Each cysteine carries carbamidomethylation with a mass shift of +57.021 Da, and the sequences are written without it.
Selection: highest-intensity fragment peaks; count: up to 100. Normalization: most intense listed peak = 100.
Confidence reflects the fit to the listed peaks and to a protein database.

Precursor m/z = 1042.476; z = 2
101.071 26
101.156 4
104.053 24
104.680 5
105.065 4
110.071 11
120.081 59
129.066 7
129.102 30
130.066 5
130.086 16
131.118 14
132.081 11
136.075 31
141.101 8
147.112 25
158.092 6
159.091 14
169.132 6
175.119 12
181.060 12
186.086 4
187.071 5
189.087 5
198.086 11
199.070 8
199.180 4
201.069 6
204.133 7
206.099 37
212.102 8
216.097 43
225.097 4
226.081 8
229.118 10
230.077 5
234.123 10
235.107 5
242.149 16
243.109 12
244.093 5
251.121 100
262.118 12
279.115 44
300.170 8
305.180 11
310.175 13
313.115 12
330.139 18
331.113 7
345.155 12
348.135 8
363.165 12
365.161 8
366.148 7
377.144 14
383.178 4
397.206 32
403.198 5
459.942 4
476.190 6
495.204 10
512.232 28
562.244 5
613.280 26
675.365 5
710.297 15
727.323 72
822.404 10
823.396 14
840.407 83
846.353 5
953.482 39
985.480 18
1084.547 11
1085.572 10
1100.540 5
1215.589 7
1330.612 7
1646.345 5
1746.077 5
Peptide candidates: {"MFSQNFDNFILNTDSYK": "99%"}
Elemental formula: C94H134N22O30S | Intensity explained: 67% | Backbone bonds with an ion: 10 of 16 | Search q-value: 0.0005 | Measured neutral mass: 2082.937 Da
Interpreted peaks: y1 147.112, y2 310.175, y3 397.206, y4 512.232, y5 613.280, y6 727.323, y7 840.407, y8 953.482, b2 279.115, b3 366.148, y1-H2O 129.102, y1-NH3 130.086, y4-NH3 495.204, y6-NH3 710.297, b3-H2O 348.135, b4-H2O 476.190, a2 251.121, internal SQ-H2O 198.086, internal SQ 216.097, internal DN 230.077, internal NF-CO 234.123, internal FS 235.107, internal QN 243.109, internal NF 262.118, internal SQN 330.139, internal FSQ-H2O 345.155, internal FSQ 363.165, internal NFD 377.144, Imm-Q 101.071, Imm-M 104.053, Imm-F 120.081, Imm-Y 136.075

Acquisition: The proteins underwent trypsin digestion. Mass spectrometer: Q Exactive. Peaks come from MaxQuant's processed lists, in which most multiply charged fragments are given as 1+.